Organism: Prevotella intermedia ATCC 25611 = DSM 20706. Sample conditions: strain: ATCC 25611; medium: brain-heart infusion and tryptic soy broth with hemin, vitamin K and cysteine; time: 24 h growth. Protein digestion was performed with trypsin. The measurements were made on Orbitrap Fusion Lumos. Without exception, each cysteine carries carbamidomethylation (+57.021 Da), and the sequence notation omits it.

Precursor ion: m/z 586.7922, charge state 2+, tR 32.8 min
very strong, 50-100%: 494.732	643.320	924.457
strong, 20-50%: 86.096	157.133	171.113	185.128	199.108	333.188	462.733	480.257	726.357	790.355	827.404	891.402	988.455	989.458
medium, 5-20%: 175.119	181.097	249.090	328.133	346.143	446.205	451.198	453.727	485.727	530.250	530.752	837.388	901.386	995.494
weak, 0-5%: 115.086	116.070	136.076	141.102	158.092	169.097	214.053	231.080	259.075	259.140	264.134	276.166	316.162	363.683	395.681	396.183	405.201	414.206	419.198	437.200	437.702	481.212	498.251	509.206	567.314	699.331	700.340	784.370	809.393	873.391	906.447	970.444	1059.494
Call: IAPTM[Oxidation]YFGTR
Posterior probability: 0.99
Elemental formula: C53H81N13O15S | Calculated monoisotopic mass: 1171.5696 Da | Precursor mass error: +0.2 ppm | Intensity explained: 92% | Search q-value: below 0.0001 | Residues whose order the peaks leave open: none
Matched peaks: {"86.096": "L/I immonium", "136.076": "Y immonium", "141.102": "int(AP-CO)", "157.133": "a2", "158.092": "y1-NH3", "169.097": "int(AP)", "171.113": "int(PT-CO)", "175.119": "y1", "181.097": "int(PT-H2O)", "185.128": "b2", "199.108": "int(PT)", "231.080": "int(TM[Oxidation]-H2O)", "249.090": "int(TM[Oxidation])", "259.140": "y2-NH3", "276.166": "y2", "316.162": "y3-NH3", "328.133": "int(PTM[Oxidation]-H2O)", "333.188": "y3", "346.143": "int(PTM[Oxidation])", "363.683": "y6-CH4SO²⁺", "395.681": "y6²⁺", "414.206": "y7-CH4SO²⁺", "437.200": "y7-H2O²⁺", "437.702": "y7-H2O²⁺ 13C", "446.205": "y7²⁺", "462.733": "y8-CH4SO²⁺", "480.257": "y4", "485.727": "y8-H2O²⁺", "494.732": "y8²⁺", "498.251": "y9-CH4SO²⁺", "509.206": "int(PTM[Oxidation]Y)", "530.250": "y9²⁺", "530.752": "y9²⁺ 13C", "643.320": "y5", "726.357": "y6-CH4SO", "790.355": "y6", "827.404": "y7-CH4SO", "873.391": "y7-H2O", "891.402": "y7", "924.457": "y8-CH4SO", "970.444": "y8-H2O", "988.455": "y8", "989.458": "y8 13C", "995.494": "y9-CH4SO", "1059.494": "y9"}